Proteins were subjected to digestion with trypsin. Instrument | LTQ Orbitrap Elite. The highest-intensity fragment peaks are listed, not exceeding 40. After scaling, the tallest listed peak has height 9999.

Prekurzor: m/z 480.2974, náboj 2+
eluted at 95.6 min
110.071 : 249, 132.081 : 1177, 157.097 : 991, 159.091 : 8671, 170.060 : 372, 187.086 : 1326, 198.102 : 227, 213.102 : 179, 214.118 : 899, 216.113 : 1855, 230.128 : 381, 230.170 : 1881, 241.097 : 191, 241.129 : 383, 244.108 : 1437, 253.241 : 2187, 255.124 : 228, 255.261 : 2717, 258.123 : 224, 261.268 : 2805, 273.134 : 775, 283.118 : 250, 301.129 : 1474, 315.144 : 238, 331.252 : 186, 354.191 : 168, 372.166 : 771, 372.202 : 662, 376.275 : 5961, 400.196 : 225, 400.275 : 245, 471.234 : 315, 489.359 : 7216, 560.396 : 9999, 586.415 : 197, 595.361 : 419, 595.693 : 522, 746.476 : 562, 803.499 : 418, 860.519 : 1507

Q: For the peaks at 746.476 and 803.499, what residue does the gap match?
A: That is a gap of 57.023, so it matches glycine (G) (residue mass 57.021).

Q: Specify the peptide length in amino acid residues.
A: 7 residues in total.

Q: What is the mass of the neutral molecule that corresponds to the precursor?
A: In daltons, 958.580, from (m/z − 1.00728) × 2.

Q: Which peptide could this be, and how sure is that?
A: VGGWALK(tmt) (high, 99%)

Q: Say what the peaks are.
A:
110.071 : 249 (unknown), 132.081 : 1177 (unknown), 157.097 : 991 (b2), 159.091 : 8671 (W immonium), 170.060 : 372 (unknown), 187.086 : 1326 (unknown), 198.102 : 227 (unknown), 213.102 : 179 (unknown), 214.118 : 899 (b3), 216.113 : 1855 (internal GW-28), 230.128 : 381 (internal WA-28), 230.170 : 1881 (tag ion), 241.097 : 191 (unknown), 241.129 : 383 (unknown), 244.108 : 1437 (internal GW), 253.241 : 2187 (unknown), 255.124 : 228 (unknown), 255.261 : 2717 (unknown), 258.123 : 224 (internal WA), 261.268 : 2805 (unknown), 273.134 : 775 (unknown), 283.118 : 250 (unknown), 301.129 : 1474 (internal GGW), 315.144 : 238 (internal GWA), 331.252 : 186 (unknown), 354.191 : 168 (unknown), 372.166 : 771 (internal GGWA), 372.202 : 662 (a4), 376.275 : 5961 (y1), 400.196 : 225 (b4), 400.275 : 245 (unknown), 471.234 : 315 (b5), 489.359 : 7216 (y2), 560.396 : 9999 (y3), 586.415 : 197 (unknown), 595.361 : 419 (unknown), 595.693 : 522 (unknown), 746.476 : 562 (y4), 803.499 : 418 (y5), 860.519 : 1507 (y6)